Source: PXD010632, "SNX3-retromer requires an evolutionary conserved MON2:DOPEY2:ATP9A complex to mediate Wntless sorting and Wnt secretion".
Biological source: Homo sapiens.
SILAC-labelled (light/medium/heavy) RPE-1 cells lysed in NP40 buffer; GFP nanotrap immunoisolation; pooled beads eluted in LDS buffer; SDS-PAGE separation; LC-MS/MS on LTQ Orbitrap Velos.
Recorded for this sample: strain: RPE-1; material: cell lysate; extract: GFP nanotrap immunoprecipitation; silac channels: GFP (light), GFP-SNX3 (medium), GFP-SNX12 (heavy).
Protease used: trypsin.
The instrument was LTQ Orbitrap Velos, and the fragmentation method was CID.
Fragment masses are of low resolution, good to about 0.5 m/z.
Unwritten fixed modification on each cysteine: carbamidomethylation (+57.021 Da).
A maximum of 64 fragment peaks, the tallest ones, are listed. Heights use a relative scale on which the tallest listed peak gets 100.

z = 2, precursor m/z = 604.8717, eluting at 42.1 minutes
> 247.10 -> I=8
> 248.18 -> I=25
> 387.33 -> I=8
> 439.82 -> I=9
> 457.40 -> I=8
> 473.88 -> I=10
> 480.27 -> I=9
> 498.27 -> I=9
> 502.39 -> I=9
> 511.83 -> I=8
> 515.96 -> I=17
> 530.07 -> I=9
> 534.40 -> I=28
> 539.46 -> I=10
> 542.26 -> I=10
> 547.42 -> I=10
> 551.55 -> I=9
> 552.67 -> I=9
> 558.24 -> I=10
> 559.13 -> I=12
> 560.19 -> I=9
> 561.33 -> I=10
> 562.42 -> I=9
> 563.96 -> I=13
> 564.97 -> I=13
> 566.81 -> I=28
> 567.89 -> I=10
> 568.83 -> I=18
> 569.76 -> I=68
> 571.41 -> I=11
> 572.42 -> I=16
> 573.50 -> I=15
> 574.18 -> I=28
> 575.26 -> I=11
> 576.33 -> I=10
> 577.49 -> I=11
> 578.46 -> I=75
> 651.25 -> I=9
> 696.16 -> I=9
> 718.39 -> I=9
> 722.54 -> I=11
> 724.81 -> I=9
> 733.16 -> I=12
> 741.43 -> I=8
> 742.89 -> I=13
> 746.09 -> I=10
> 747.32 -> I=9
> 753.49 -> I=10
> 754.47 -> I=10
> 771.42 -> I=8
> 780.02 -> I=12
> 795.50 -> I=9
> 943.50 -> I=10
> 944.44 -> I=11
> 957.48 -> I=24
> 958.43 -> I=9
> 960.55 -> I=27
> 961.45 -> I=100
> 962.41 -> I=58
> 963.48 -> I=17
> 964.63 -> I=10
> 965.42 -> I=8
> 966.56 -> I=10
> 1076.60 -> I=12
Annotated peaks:
* 248.18 = y2
* 963.48 = y9
* 1076.60 = y10
* 961.45 = b9
* 571.41 = b5-H2O
* 943.50 = b9-H2O
* 944.44 = b9-NH3
* 962.41 = b9 isotope
* 964.63 = y9 isotope
First choice: K(+4.03)LTELGTVDPK(+4.03)
Confidence: very high
Chemical formula: C53H85[2H]8N13O18
Calculated mass: 1207.7264 Da
Precursor mass error: +2.0 ppm
Matched intensity: 25%
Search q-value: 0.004
Protein: Ras GTPase-activating-like protein IQGAP1 (IQGAP1, P46940)
Neutral mass: 1207.729 Da
Order taken from the database: T3-D9, P10-K11